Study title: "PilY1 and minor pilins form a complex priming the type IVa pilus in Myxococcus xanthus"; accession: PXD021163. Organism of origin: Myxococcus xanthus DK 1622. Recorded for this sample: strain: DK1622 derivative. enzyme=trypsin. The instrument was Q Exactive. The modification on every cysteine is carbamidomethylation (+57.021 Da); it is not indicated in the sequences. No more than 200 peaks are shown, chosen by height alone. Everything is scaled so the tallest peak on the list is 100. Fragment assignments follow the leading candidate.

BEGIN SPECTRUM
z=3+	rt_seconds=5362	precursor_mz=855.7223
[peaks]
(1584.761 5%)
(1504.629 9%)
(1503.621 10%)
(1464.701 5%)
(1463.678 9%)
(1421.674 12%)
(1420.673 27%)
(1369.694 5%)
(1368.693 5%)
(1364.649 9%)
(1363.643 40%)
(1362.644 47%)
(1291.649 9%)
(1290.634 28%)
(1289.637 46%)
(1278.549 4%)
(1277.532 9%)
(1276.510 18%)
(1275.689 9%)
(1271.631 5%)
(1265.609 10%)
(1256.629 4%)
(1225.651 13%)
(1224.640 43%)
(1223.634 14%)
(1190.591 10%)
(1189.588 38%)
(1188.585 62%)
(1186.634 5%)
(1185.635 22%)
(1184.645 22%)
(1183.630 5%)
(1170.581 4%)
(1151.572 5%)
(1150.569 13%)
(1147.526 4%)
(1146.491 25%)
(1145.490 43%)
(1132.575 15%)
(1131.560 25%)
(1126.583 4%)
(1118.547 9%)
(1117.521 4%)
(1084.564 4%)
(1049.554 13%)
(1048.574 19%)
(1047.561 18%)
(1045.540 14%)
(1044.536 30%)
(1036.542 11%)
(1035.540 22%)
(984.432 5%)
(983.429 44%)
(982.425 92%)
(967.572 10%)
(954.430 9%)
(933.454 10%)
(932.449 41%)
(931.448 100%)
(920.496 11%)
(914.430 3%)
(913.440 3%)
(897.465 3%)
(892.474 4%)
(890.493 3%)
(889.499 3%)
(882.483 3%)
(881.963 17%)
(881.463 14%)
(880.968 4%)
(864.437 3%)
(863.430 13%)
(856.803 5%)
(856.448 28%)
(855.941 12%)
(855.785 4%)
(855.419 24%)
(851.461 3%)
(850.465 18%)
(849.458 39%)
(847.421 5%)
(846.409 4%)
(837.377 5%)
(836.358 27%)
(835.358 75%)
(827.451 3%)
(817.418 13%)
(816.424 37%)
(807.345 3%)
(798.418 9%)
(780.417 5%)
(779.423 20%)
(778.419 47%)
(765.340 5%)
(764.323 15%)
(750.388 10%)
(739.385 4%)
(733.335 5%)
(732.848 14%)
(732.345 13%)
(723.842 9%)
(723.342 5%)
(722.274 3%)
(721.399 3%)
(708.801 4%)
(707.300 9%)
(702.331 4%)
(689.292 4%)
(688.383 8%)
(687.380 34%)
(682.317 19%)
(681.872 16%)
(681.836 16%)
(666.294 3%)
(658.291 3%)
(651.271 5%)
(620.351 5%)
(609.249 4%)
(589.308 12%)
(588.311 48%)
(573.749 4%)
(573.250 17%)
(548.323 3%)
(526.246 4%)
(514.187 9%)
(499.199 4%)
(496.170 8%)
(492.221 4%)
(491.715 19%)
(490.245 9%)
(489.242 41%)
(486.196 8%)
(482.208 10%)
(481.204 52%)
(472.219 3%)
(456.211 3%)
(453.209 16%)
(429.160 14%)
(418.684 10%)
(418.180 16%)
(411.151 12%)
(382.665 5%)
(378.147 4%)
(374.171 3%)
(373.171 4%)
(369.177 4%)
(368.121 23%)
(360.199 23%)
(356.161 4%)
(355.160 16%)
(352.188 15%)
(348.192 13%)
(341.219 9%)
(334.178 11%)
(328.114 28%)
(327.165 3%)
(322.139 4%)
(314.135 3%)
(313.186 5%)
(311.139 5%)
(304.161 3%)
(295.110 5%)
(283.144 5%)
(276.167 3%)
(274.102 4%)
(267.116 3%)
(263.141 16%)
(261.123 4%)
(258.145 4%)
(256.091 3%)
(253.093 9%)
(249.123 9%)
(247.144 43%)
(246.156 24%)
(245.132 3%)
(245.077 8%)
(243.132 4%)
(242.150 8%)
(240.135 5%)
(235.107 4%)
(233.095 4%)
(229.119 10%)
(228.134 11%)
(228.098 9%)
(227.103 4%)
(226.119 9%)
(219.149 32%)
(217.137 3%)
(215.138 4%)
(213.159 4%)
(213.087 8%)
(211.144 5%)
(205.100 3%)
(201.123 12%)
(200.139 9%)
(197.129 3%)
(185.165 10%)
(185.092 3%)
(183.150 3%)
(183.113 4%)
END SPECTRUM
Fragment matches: y2 +AR = 246.16 | y3 +N = 360.20 | y4 +E = 489.24 | y5 +V = 588.31 | y6 +V = 687.38 | y7 +E = 816.42 | y8 +D = 931.45 | y9 +I = 1044.54 | y10 +S = 1131.56 | y11 +G = 1188.59 | y12 +T = 1289.64 | y13 +M = 1420.67 | b2 +HD = 253.09 | b3 +D = 368.12 | b4 +I = 481.20 | b6 +PE = 707.30 | b7 +G = 764.32 | b7²⁺ = 382.67 | b8 +A = 835.36 | b8²⁺ = 418.18 | b9 +F = 982.43 | b9²⁺ = 491.72 | b10 +Y = 1145.49 | b10²⁺ = 573.25 | b12²⁺ +MT = 689.29 | y4-NH3 = 472.22 | y7-H2O = 798.42 | y8-H2O = 913.44 | y8-NH3 = 914.43 | y11-H2O = 1170.58 | y12-H2O = 1271.63 | y13-NH3²⁺ = 702.33 | b13-H2O²⁺ = 708.80 | b14-H2O = 1503.62 | a4 = 453.21 | a9 = 954.43 | int(SI-H2O) = 183.11 | int(IP-CO) = 183.15 | int(SI) = 201.12 | int(MT-CO) = 205.10 | int(IP) = 211.14 | int(PE) = 227.10 | int(DI) = 229.12 | int(MT) = 233.10 | int(GSI-H2O) = 240.14 | int(DE) = 245.08 | int(GSI) = 258.15 | int(YM-CO) = 267.12 | int(FY-CO) = 283.14 | int(YM) = 295.11 | int(FY) = 311.14 | int(PEGA) = 355.16 | int(GSID) = 373.17 | int(PEGA) isotope = 356.16 | b8²⁺ isotope = 418.68 | b4 isotope = 482.21 | y4 isotope = 490.25 | b9²⁺ isotope = 492.22 | b10²⁺ isotope = 573.75 | y5 isotope = 589.31 | y6 isotope = 688.38 | b8 isotope = 836.36 | y8 isotope = 932.45 | y8 2nd isotope = 933.45 | b9 isotope = 983.43 | b9 2nd isotope = 984.43 | y9 isotope = 1045.54 | b10 isotope = 1146.49 | y11 isotope = 1189.59 | y11 2nd isotope = 1190.59 | y12 isotope = 1290.63 | y12 2nd isotope = 1291.65 | y13 isotope = 1421.67 | b14-H2O isotope = 1504.63
Ranking: {"HDDIPEGAFYMTGSIDEVVENAR": 0.99}
Elemental formula: C110H165N29O40S | Calculated monoisotopic mass: 2564.1489 Da | Cleavages seen: 19 of 22 | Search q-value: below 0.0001 | Organism: Myxococcus xanthus